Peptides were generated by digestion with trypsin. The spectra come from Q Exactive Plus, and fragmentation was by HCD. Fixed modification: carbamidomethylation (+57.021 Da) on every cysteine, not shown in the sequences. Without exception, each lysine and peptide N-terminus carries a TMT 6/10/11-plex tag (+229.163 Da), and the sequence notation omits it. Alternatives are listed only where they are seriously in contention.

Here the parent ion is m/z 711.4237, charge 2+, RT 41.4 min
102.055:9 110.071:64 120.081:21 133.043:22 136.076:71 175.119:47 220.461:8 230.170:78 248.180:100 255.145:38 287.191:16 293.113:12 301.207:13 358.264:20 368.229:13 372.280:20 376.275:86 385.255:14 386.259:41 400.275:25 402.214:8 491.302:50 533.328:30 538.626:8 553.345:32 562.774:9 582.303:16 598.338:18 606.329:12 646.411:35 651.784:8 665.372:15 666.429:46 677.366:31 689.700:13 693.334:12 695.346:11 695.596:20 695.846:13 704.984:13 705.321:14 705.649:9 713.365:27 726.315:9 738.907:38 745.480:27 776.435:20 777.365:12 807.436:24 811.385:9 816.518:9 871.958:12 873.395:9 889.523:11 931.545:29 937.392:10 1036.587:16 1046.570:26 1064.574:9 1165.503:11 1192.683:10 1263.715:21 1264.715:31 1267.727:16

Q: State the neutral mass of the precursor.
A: It comes to 1420.833 Da, via (m/z − 1.00728) × 2.

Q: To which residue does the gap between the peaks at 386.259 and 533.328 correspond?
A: The match is phenylalanine (F): gap 147.069, residue mass 147.068.

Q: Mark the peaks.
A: y1 at 376.275, y2 at 491.302, y3 at 606.329, y4 at 677.366, y5 at 776.435, y6 at 889.523, y7 at 1036.587, b1 at 287.191, b2 at 386.259, b3 at 533.328, b4 at 646.411, b5 at 745.480, b6 at 816.518, b7 at 931.545, b8 at 1046.570, a2 at 358.264, imm. F at 120.081, tag ion at 230.170

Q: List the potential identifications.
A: GVFLVADDK
Estimated probability: 99%
Competing matches: none found